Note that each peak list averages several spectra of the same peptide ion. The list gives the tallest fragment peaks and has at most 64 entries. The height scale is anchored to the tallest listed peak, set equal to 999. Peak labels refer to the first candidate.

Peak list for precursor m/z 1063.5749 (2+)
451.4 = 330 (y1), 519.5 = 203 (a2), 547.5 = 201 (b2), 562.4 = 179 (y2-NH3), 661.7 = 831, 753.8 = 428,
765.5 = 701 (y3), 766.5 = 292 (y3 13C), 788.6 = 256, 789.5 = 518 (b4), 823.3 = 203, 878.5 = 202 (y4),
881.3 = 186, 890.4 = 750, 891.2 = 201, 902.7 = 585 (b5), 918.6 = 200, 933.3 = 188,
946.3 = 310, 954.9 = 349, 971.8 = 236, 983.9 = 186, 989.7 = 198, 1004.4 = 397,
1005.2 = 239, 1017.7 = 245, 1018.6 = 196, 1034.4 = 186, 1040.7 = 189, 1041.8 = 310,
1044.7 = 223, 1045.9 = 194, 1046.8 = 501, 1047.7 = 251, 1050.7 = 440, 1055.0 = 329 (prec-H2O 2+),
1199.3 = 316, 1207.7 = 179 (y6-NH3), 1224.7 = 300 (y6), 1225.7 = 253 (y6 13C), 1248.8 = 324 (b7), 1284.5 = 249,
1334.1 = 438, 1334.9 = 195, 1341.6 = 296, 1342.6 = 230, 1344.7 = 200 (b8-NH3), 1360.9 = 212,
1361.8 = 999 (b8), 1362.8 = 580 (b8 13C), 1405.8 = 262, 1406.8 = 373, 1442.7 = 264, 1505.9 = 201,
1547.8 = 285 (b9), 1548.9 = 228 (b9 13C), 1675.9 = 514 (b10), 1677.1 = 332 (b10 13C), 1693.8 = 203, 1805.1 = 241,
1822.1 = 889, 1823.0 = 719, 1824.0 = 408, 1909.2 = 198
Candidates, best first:
  [iTRAQ8plex]-NQNQIC[Carbamidomethyl]WIWQK[iTRAQ8plex] (65%)
  [iTRAQ8plex]-NQNQIC[Carbamidomethyl]WLWQK[iTRAQ8plex] (30%)

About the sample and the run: The sample was taken from Arabidopsis thaliana. Fragmentation | CID. Fragment m/z values are accurate only to about 0.5.